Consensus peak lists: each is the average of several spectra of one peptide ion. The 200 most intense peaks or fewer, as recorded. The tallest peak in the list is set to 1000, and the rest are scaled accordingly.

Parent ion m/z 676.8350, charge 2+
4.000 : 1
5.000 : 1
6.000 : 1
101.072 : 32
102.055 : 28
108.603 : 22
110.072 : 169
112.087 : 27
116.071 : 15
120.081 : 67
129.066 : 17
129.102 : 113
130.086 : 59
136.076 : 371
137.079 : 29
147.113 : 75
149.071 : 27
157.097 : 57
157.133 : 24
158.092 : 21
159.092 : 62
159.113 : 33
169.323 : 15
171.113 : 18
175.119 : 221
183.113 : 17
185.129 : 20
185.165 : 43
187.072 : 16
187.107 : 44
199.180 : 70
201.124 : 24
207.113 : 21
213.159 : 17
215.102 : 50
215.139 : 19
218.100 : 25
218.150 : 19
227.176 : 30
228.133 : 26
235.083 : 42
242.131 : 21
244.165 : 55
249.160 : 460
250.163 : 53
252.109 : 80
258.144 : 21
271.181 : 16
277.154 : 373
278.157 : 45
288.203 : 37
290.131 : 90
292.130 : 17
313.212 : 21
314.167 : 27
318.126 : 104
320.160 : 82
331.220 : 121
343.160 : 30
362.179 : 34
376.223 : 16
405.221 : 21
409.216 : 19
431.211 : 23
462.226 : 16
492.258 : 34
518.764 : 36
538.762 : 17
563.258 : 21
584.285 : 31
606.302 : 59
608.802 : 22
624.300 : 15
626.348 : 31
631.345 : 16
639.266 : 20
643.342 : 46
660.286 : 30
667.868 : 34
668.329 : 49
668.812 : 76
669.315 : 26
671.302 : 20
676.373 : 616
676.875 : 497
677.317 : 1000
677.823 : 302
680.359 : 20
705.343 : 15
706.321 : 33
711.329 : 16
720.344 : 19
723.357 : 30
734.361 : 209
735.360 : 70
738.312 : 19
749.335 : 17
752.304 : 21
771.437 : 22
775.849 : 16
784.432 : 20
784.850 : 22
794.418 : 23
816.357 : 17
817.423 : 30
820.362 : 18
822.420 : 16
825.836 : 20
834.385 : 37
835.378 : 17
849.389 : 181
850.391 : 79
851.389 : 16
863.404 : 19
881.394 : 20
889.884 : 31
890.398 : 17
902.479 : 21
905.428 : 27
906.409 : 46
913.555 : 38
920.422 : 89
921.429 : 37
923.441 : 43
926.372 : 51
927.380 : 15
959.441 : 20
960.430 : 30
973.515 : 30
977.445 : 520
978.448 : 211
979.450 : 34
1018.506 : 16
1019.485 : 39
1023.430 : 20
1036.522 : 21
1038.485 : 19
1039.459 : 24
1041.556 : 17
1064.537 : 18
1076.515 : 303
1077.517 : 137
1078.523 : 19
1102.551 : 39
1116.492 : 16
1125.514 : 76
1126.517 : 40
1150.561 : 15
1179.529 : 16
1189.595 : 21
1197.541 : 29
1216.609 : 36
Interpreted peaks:
- 175.12: y1+
- 492.26: y4+
- 606.30: y5+
- 734.36: y7+
- 849.39: y8+
- 920.42: y9+
- 977.45: y10+
- 1076.52: y11+
- 538.76: y11++
- 1189.60: y12+
- 277.15: b2+
- 376.22: b3+
- 158.09: y1-NH3+
- 959.44: y10-H2O+
- 960.43: y10-NH3+
- 249.16: a2+
- 668.33: p-NH3++
- 101.07: int GA-CO
- 129.07: int GA
- 129.10: int VG-CO
- 157.10: int VG
- 185.17: int LV-CO
- 187.07: int AD
- 213.16: int LV
- 228.13: int VGA
- 343.16: int VGAD
- 112.09: immonium R-NH3
- 136.08: immonium Y
- 137.08: immonium Y isotope
- 250.16: a2+ isotope
- 278.16: b2+ isotope
- 735.36: y7+ isotope
- 850.39: y8+ isotope
- 851.39: y8+ 2nd isotope
- 921.43: y9+ isotope
- 978.45: y10+ isotope
- 979.45: y10+ 2nd isotope
- 1077.52: y11+ isotope
- 1078.52: y11+ 2nd isotope
Matches:
#1 YLVGADGANSMVR | 0.99
PTMs: none; Calculated mass: 1351.6554 Da; Bond coverage: 9 of 12; Species: Escherichia coli

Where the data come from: The sample was obtained from Escherichia coli. Fragmentation: HCD.